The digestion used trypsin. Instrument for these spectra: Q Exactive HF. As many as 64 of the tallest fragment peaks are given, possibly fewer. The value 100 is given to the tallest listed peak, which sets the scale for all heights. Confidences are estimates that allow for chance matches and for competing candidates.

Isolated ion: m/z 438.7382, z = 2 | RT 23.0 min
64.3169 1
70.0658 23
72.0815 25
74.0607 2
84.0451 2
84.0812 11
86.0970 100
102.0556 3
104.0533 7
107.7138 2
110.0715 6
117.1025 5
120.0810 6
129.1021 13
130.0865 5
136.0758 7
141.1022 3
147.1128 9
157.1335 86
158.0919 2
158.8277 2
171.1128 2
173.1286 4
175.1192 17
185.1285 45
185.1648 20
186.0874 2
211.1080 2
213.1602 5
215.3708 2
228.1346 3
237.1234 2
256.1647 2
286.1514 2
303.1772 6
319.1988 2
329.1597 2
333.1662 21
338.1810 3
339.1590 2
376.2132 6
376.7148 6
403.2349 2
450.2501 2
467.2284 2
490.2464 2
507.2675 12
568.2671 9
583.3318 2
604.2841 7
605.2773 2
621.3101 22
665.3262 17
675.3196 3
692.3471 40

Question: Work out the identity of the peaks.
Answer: immonium L/I (86.0970); a2+ (157.1335); b2+ (185.1285); y6+ (692.3471); y5+ (621.3101); y1+ (175.1192); y4+ (507.2675); y5-NH3+ (604.2841); y2+ (303.1772); immonium F (120.0810); y6-NH3+ (675.3196); immonium Q-NH3 (84.0451); y2-NH3+ (286.1514); y1-NH3+ (158.0919); b3+ (256.1647); internal AN (186.0874); y3+ (450.2501)

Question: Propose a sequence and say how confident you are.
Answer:
  ALANGFQR	near certain, 99%